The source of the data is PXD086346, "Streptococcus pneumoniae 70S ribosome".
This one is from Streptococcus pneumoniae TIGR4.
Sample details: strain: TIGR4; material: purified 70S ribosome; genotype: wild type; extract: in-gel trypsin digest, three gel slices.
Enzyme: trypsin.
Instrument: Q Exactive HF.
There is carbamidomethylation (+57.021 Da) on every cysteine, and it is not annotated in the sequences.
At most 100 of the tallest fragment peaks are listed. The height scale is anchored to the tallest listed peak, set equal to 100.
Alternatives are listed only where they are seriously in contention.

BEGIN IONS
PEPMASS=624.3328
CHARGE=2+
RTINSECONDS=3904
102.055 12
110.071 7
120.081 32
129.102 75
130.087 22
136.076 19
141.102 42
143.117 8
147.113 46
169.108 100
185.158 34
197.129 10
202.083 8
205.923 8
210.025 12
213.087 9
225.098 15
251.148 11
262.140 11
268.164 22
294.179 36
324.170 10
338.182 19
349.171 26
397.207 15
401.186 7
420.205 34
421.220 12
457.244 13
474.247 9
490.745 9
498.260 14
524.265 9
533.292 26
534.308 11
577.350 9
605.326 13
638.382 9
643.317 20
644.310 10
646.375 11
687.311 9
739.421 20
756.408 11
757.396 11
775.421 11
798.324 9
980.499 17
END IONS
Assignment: APVSHIWYFK (99%)
Molecular formula: C63H86N14O13
Calculated monoisotopic mass: 1246.6499 Da
Error: +0.9 ppm
Explained intensity: 45%
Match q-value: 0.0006
From protein: DNA-directed RNA polymerase subunit beta' (rpoC, Q97NQ8)
Organism: Streptococcus pneumoniae
Neutral mass: 1246.651 Da
Residues whose order the peaks leave open: A1-V3, S4-H5
Fragment matches: 110.071 imm. H | 120.081 imm. F | 129.102 y1-18 | 130.087 y1-17 | 136.076 imm. Y | 141.102 a2 | 147.113 y1 | 268.164 b3 | 294.179 y2 | 338.182 int. SHI | 421.220 int. PVSH | 457.244 y3 | 474.247 b5-18 | 490.745 y7^2+ | 643.317 y4 | 756.408 y5 | 980.499 y7
Probable co-eluting peptide: KLPAVETLGSTEIIASDK [z=3] - 262.140 y2 | 349.171 y3 | 420.205 y4 | 533.292 y5 | 638.382 b6 | 646.375 y6 | 775.421 y7